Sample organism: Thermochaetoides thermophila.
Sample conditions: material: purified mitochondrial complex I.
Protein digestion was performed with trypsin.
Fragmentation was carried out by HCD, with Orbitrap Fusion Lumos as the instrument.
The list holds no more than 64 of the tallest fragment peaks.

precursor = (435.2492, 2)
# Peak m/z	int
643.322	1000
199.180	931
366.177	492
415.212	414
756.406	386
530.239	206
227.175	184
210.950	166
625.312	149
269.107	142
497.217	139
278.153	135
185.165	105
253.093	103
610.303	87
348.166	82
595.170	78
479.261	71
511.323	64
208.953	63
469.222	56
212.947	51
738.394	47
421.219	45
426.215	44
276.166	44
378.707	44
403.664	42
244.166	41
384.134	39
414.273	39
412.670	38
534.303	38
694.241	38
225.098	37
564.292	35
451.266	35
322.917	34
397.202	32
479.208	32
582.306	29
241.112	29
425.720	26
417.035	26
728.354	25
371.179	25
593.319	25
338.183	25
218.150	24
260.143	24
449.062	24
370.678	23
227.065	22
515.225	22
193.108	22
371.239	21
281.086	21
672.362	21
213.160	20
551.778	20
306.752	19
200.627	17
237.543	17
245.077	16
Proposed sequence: IILDHMK
How sure: 0.99
Mods: none; Elemental formula: C39H68N10O10S; Theoretical neutral mass: 868.4841 Da; Intensity explained: 73%; Bonds covered: 5 of 6; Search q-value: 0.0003; Protein match: Cytochrome c oxidase-like protein (CTHT_0014210, G0S1N2); Residues: 271-277; Taxon: Chaetomium thermophilum; Neutral mass: 868.484 Da; Residues whose order the peaks leave open: M6-K7
Fragment assignments:
* 643.322 = y5
* 199.180 = a2
* 366.177 = internal LDH
* 415.212 = y3
* 756.406 = y6
* 530.239 = y4
* 227.175 = b2
* 625.312 = y5-H2O
* 269.107 = internal HM
* 497.217 = internal LDHM
* 278.153 = y2
* 253.093 = internal DH
* 479.261 = internal ILDH
* 738.394 = y6-H2O
* 378.707 = y6^2
* 384.134 = internal DHM
* 225.098 = internal DH-CO
* 397.202 = y3-H2O
* 241.112 = internal HM-CO
* 260.143 = y2-H2O